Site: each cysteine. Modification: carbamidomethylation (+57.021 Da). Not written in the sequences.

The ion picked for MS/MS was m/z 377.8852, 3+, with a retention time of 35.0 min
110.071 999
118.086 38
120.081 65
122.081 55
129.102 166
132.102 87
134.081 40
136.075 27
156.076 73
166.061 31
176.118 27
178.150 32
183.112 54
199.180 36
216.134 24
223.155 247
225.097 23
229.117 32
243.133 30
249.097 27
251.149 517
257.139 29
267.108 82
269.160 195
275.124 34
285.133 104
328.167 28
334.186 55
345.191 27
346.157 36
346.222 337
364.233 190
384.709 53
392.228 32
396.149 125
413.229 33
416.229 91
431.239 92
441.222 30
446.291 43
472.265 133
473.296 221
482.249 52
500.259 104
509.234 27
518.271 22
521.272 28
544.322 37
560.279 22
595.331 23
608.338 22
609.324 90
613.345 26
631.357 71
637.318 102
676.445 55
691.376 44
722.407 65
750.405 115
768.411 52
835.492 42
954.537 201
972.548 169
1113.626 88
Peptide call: HLLHSKFHL
Confidence in the match: 0.99
Molecular formula: C54H82N16O11; Calculated mass: 1130.6349 Da; Precursor mass error: -1.0 ppm; Share of listed intensity explained: 56%; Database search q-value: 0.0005; Protein: AP-2 complex subunit alpha-2 (AP2A2, O94973)
Identified fragments: 110.07 [imm. H] | 120.08 [imm. F] | 132.10 [y1] | 216.13 [int(SK)] | 223.16 [a2] | 225.10 [int(HS)] | 251.15 [b2] | 257.14 [int(FH-CO)] | 269.16 [y2] | 285.13 [int(FH)] | 346.22 [b3-H2O] | 364.23 [b3] | 384.71 [y6++] | 413.23 [int(KFH)] | 416.23 [y3] | 500.26 [int(HSKF)] | 544.32 [y4] | 613.35 [y5-H2O] | 631.36 [y5] | 750.41 [y6-H2O] | 768.41 [y6]

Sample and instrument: PMA-differentiated THP-1 cells infected with BCG-GFP; lysis, immunoprecipitation with W6/32 (HLA class I), acid elution, RP-HPLC cleanup into two pooled fractions (odd/even); nanoLC-MS/MS on Orbitrap Fusion Lumos, HCD, searched with no enzyme specificity. Digestion protocol: none (no protease). The instrument was Orbitrap Fusion Lumos.